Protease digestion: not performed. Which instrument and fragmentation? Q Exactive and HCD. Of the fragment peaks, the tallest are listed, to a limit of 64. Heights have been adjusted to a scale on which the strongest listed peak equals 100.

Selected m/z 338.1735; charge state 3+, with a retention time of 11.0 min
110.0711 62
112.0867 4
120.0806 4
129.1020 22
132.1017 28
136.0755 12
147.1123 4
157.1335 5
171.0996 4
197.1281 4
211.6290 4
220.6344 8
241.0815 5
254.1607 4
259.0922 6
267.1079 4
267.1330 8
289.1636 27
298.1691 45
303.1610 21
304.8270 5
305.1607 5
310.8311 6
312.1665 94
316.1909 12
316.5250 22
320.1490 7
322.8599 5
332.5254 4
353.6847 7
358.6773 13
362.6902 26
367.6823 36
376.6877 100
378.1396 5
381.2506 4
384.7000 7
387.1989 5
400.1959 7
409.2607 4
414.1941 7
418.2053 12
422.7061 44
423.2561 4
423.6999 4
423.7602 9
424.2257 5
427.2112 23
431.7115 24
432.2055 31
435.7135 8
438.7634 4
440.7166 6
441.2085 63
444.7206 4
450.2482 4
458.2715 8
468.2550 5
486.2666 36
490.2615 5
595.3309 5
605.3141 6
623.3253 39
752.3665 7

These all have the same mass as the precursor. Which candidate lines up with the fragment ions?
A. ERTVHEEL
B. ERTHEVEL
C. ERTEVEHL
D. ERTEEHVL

Option A. Matched b and y ions by option: 8 for A, 5 for B, 3 for C and 3 for D.

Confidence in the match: very likely, 95%
Assigned peaks: 132.1017 (y1); 387.1989 (b3); 486.2666 (b4); 623.3253 (b5); 312.1665 (b5++); 752.3665 (b6); 376.6877 (b6++); 441.2085 (b7++); 468.2550 (b4-H2O); 605.3141 (b5-H2O); 303.1610 (b5-H2O++); 367.6823 (b6-H2O++); 432.2055 (b7-H2O++); 458.2715 (a4); 595.3309 (a5); 241.0815 (internal EE-H2O); 259.0922 (internal EE); 267.1079 (internal HE); 110.0711 (Imm-H); 112.0867 (Imm-R-NH3)